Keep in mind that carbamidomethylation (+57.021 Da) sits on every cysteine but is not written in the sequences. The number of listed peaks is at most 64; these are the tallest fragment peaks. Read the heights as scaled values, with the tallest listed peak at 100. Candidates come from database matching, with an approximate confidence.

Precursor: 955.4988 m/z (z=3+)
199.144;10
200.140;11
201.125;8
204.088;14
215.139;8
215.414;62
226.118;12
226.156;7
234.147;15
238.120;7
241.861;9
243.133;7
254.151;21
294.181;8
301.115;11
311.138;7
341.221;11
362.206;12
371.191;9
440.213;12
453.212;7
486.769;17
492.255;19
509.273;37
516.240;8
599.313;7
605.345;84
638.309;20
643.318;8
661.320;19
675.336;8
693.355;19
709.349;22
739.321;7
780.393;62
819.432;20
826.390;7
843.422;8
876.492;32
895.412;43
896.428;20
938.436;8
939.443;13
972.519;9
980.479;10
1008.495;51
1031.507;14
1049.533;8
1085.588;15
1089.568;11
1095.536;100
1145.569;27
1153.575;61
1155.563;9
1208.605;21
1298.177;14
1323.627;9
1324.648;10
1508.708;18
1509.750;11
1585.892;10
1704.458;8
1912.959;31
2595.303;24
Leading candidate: GTIPGSIHIPVGNIGQDLSLDAAEFQSK
Conf.: probable
Also possible: n/a
Calculated mass: 2863.4716 Da; Precursor mass error: +1.0 ppm; Share of listed intensity explained: 41%; Backbone bonds with an ion: 13 of 27; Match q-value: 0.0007; From protein: Novel protein similar to human KAT protein (tstd1, B8A5G0); Residues: 36-63; Precursor neutral mass: 2863.475 Da; Residues the ladder does not order: G1-I9, P10-I14, G15-Q16, S27-K28
Explained peaks: 234.147 is y2, 254.151 is b3-H2O, 301.115 is int. GQD, 362.206 is y3, 371.191 is int. LDAA, 492.255 is y4-NH3, 509.273 is y4, 638.309 is y5, 709.349 is y6, 780.393 is y7, 876.492 is b9, 895.412 is y8, 1008.495 is y9, 1095.536 is y10, 1208.605 is y11, 1323.627 is y12, 1508.708 is y14

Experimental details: Biological source: Danio rerio. The study asks how Notch signaling affects bone regeneration after mandibular injury in zebrafish, using pharmacological Notch inhibition and conditional transgenic Notch stimulation. Proteomics of the regenerating mandible tissue was used to examine how Notch shapes the metabolic landscape of the callus. Homogenized mandible tissue protein (200 µg) digested by FASP with LysC and trypsin, C18 desalted; nanoUPLC 180 min reversed-phase gradient on Q Exactive HF, positive ESI, Top15 data-dependent HCD. Recorded for this sample: material: regenerating mandible tissue. The enzyme used for digestion was trypsin. Instrument | Q Exactive HF. Fragments with a clear isotope pattern were recalculated as singly charged ions.